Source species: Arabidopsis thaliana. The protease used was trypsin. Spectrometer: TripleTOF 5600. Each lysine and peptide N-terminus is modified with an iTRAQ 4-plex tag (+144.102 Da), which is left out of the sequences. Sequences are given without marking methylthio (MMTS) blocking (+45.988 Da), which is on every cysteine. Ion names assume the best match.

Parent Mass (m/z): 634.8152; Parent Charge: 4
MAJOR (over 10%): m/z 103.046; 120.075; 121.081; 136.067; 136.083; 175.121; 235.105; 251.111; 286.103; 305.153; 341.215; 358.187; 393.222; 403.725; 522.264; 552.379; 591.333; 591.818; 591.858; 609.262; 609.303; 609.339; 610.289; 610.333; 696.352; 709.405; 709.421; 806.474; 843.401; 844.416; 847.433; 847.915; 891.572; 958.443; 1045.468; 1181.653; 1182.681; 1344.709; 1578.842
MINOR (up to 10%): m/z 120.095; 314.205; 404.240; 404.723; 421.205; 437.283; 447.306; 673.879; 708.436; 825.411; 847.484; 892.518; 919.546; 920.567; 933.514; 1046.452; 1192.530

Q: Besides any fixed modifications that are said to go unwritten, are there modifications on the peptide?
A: No reportable modification.

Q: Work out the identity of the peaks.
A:
mz,ion
175.121,y1 +R
393.222,y3 +AF
522.264,y4 +E
609.303,y5 +S
305.153,y5^2
843.401,y7 +FS
958.443,y8 +D
1045.468,y9 +S
1192.530,y10 +F
709.405,b3 +KYE
806.474,b4 +P
919.546,b5 +L
1181.653,b7 +FD
591.333,b7^2
1344.709,b8 +Y
847.433,b11^2 +FSD
552.379,a2

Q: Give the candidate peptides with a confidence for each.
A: KYEPLFDYFSDFSSEAFR - confident

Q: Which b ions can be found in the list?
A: b3, b4, b5, b7, b8 and b11.